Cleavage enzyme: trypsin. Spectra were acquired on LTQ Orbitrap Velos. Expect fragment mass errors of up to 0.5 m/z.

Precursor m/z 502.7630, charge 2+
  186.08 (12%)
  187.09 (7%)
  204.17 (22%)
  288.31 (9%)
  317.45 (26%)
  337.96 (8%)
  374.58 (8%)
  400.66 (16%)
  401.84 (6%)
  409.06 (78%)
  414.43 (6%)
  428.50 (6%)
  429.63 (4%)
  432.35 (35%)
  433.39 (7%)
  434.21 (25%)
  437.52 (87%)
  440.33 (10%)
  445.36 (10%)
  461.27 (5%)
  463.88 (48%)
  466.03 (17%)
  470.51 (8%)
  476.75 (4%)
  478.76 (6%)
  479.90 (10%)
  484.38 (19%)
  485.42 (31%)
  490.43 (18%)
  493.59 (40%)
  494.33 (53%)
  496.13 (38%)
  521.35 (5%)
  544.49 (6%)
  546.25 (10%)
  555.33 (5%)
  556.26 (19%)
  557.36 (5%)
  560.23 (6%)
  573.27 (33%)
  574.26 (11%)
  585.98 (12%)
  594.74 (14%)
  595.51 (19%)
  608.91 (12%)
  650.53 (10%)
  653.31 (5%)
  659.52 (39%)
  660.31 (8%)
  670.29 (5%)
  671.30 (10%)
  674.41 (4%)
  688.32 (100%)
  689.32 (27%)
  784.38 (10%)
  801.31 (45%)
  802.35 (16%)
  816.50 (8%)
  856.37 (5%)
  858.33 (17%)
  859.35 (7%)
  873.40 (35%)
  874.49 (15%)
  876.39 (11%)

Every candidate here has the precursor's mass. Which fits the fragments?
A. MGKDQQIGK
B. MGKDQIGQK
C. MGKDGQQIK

A

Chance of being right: 99%
Fragment ions: 186.08: y2-H2O, 204.17: y2, 317.45: y3 or b3, 409.06: y7^2+, 432.35: b4, 433.39: b4 iso1, 437.52: y8^2+, 445.36: y4, 493.59: parent-H2O^2+, 555.33: y5-H2O, 556.26: y5-NH3, 557.36: y5-NH3 iso1, 560.23: b5, 573.27: y5, 574.26: y5 iso1, 671.30: b6-NH3 or y6-NH3, 688.32: y6, 689.32: y6 iso1, 784.38: b7-NH3, 801.31: b7, 802.35: b7 iso1, 816.50: y7, 856.37: y8-NH3, 858.33: b8, 859.35: b8 iso1, 873.40: y8, 874.49: y8 iso1